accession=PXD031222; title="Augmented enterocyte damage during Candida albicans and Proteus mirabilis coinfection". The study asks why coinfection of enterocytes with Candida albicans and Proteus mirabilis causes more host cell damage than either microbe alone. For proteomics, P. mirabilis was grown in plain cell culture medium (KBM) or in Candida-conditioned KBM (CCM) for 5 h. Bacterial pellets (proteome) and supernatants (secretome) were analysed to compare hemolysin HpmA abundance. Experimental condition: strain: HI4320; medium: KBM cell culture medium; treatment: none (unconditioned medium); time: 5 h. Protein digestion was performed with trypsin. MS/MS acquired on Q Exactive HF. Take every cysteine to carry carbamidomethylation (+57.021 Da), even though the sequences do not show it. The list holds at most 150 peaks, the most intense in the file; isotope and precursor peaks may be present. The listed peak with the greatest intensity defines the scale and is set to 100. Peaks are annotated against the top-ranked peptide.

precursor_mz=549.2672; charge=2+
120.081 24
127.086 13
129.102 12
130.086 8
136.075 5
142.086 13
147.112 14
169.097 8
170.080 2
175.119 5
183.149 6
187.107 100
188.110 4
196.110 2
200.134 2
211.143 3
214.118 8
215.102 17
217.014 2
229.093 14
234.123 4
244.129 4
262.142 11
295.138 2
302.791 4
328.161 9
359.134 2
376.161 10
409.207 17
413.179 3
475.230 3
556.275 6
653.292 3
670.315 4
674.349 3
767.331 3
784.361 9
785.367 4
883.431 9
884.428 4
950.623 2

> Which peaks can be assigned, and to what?
147.112 (y1), 262.142 (y2), 409.207 (y3), 556.275 (y4), 670.315 (y5), 784.361 (y6), 883.431 (y7), 215.102 (b2), 129.102 (y1-H2O), 130.086 (y1-NH3), 244.129 (y2-H2O), 653.292 (y5-NH3), 767.331 (y6-NH3), 187.107 (a2), 214.118 (VN internal), 229.093 (NN internal), 328.161 (VNN internal), 376.161 (NNF internal), 475.230 (VNNF internal), 120.081 (imm. F), 188.110 (a2 isotope), 785.367 (y6 isotope), 884.428 (y7 isotope)

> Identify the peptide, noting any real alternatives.
DVVNNFFDK
Probability correct: 99%

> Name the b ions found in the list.
b2.

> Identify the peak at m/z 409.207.
The peak at m/z 409.207 comes from y3, that is, the last 3 residues (FDK), charge 1+.

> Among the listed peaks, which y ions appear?
y1, y2, y3, y4, y5, y6 and y7.

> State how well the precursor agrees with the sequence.
Using the theoretical m/z of 549.2667, one obtains an error of +0.8 ppm.